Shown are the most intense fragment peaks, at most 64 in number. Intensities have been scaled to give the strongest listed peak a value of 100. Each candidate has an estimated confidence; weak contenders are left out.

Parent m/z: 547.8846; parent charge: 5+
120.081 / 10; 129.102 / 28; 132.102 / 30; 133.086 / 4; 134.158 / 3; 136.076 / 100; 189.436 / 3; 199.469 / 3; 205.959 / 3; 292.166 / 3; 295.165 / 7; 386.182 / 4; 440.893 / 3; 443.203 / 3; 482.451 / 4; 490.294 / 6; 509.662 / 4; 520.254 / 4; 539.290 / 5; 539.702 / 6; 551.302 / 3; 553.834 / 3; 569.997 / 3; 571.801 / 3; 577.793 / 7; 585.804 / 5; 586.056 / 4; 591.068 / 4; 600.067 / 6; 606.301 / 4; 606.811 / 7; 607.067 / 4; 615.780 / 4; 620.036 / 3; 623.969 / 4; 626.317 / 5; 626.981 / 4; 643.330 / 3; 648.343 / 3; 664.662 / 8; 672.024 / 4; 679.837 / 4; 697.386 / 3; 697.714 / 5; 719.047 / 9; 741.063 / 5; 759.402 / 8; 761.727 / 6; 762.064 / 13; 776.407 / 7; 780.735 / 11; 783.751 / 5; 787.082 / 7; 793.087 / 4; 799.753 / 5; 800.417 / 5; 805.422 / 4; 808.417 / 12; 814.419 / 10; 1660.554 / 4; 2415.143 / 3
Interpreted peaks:
| m/z | ion |
|---|---|
| 132.102 | y1+ +I |
| 295.165 | y2+ +Y |
| 386.182 | b6++ |
| 443.203 | b7++ +N |
| 577.793 | b10++ +VGL |
| 606.301 | b11++ +G |
| 679.837 | b12++ +F |
| 761.727 | b20+++ |
| 780.735 | b21+++ +G |
| 814.419 | b22+++ +T |
| 120.081 | F immonium |
| 136.076 | Y immonium |
| 762.064 | b20+++ iso1 |
Best hit: DM[Oxidation]RHSKNVGLGFKTPREAIEGTYI
Confidence: strong
Modifications: oxidation on M2
Monoisotopic mass: 2734.3861 Da
Precursor mass error: +0.2 ppm
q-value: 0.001
Source protein: Small ribosomal subunit protein uS17 (LOC113499276, A0A7E5W5J4)
Location: 27-50
Neutral mass: 2734.387 Da

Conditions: Sample species: Trichoplusia ni. The proteins were cleaved with Asp-N. The fragmentation method was HCD, and the measurements were made on Orbitrap Exploris 480.